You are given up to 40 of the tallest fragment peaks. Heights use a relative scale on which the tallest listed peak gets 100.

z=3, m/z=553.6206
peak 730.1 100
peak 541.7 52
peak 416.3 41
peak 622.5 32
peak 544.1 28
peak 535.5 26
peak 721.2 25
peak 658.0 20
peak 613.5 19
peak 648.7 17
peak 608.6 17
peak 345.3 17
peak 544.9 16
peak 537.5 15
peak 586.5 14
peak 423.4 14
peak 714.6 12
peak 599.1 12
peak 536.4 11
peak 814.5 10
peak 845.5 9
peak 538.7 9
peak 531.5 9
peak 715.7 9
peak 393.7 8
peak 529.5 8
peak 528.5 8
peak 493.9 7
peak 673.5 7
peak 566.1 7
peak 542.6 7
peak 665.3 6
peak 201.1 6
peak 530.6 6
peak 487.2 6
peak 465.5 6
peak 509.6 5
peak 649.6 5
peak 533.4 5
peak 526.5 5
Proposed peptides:
1. AEYVHTLN(deam)GSGLAIGR	0.95
Modified residues: deamidation on N8
Molecular formula: C72H115N21O24
Monoisotopic mass: 1657.8424 Da
Precursor error: -1.5 ppm
Explained intensity: 64%
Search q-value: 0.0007
Organism: Clostridioides difficile
Precursor neutral mass: 1657.840 Da
Fragment ions: y(3)+ +IGR (345.3) | y(4)+ +A (416.3) | y(5)+ +L (529.5) | y(6)+ +G (586.5) | y(7)+ +S (673.5) | y(9)+ +N(deam)G (845.5) | y(9)++ (423.4) | y(12)++ +HTL (599.1) | y(13)++ +V (648.7) | y(14)++ +Y (730.1) | b(2)+ +AE (201.1) | b(7)+ (814.5) | b(8)++ +N(deam) (465.5) | b(9)++ +G (493.9) | b(10)++ +S (537.5) | b(11)++ +G (566.1) | b(12)++ +L (622.5) | b(13)++ +A (658.0) | b(14)++ +I (714.6) | y(14)-H2O++ (721.2) | b(10)-H2O++ (528.5) | b(12)-H2O++ (613.5)

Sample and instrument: Origin (species): Clostridioides difficile 630. Conditions of this sample: strain: 630Δerm; material: cells; extract: cytosolic protein fraction; medium: brain heart infusion (BHI) complex medium; time: late exponential phase; internal standard: 15N-labelled cells grown on 15N-CDCM. The proteins were cleaved with trypsin. Instrument: LTQ Orbitrap Velos (fragmentation by CID). Expect fragment mass errors of up to 0.5 m/z.